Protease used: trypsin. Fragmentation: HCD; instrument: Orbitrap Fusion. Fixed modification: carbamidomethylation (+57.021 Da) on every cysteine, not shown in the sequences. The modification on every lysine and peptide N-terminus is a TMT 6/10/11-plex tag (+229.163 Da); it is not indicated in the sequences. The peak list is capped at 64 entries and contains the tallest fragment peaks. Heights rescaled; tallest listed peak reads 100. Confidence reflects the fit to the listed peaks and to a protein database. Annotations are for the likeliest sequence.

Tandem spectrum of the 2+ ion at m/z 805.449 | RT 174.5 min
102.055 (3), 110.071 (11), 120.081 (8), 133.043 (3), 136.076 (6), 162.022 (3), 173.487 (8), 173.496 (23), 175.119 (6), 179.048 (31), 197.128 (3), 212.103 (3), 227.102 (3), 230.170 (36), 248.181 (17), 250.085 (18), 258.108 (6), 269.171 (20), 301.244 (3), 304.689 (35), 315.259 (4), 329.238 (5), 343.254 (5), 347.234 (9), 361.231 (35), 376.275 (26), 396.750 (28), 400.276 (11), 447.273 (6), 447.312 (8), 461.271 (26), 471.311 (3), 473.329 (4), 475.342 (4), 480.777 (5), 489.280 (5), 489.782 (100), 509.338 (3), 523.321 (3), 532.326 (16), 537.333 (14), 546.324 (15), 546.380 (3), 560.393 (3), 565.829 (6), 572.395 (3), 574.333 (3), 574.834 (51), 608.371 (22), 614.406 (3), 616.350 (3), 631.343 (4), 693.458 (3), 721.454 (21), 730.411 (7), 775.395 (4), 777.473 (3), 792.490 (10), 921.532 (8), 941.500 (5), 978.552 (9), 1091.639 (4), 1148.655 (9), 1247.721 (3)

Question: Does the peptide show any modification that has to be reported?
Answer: No modification to report.

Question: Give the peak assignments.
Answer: 179.048 = y1 +C | 250.085 = y2 +A | 329.238 = b1 +V | 400.276 = b2 +A | 537.333 = b3 +H | 608.371 = b4 +A | 721.454 = b5 +L | 792.490 = b6 +A | 921.532 = b7 +E | 461.271 = b7^2 | 978.552 = b8 +G | 489.782 = b8^2 | 1091.639 = b9 +L | 546.324 = b9^2 | 1148.655 = b10 +G | 574.834 = b10^2 | 1247.721 = b11 +V | 480.777 = b8-18^2 | 565.829 = b10-18^2 | 301.244 = a1 | 509.338 = a3 | 693.458 = a5 | 258.108 = int. AEG | 102.055 = imm(E) | 110.071 = imm(H) | 133.043 = imm(C(cam)) | 230.170 = tag ion

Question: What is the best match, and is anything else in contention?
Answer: VAHALAEGLGVIAC
Posterior probability: 99%